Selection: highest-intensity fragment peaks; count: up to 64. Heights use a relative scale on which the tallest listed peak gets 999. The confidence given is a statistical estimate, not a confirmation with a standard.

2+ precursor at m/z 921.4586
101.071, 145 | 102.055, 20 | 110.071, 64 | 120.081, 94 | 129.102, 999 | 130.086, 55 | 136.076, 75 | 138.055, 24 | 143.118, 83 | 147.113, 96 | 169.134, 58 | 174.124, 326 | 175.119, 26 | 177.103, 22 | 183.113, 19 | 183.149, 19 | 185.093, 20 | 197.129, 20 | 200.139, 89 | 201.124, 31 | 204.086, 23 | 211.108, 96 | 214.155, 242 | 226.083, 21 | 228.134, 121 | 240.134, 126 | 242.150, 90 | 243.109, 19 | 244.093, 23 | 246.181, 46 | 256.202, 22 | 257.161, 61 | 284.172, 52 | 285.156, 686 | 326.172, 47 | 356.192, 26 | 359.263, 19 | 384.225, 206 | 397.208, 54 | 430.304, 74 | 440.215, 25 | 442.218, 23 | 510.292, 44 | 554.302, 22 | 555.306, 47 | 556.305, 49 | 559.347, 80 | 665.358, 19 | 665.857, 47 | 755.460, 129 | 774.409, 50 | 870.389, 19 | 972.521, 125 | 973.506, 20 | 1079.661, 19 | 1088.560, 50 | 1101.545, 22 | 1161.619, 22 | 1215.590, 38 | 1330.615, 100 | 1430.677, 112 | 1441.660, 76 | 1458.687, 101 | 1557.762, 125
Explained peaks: 147.113 = y1 | 246.181 = y2 | 359.263 = y3 | 430.304 = y4 | 559.347 = y5 | 755.460 = y7 | 972.521 = y9 | 1101.545 = y10 | 1215.590 = y11 | 1330.615 = y12 | 1458.687 = y13 | 1557.762 = y14 | 285.156 = b2 | 384.225 = b3 | 870.389 = b7 | 130.086 = y1-NH3 | 1441.660 = y13-NH3 | 129.102 = a1 | 257.161 = a2 | 169.134 = internal PV-CO | 197.129 = internal PV | 200.139 = internal QV-CO | 228.134 = internal QV | 244.093 = internal QD | 326.172 = internal PVE | 356.192 = internal QVQ | 397.208 = internal PVEA | 510.292 = internal PVEAL | 101.071 = immonium Q | 102.055 = immonium E
Candidate peptides:
- (+57.02)-VQVQDNEGC(+57.02)PVEALVK [moderate, 70%]
Neutral mass: 1840.903 Da

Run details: Sample source (organism): Homo sapiens. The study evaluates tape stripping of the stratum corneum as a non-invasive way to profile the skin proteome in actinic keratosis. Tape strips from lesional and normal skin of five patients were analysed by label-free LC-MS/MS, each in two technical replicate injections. The sample: material: skin stratum corneum (tape strip); clinical group: actinic keratosis lesion. Proteins were digested with trypsin. The measurements used Q Exactive as the mass spectrometer and HCD for fragmentation.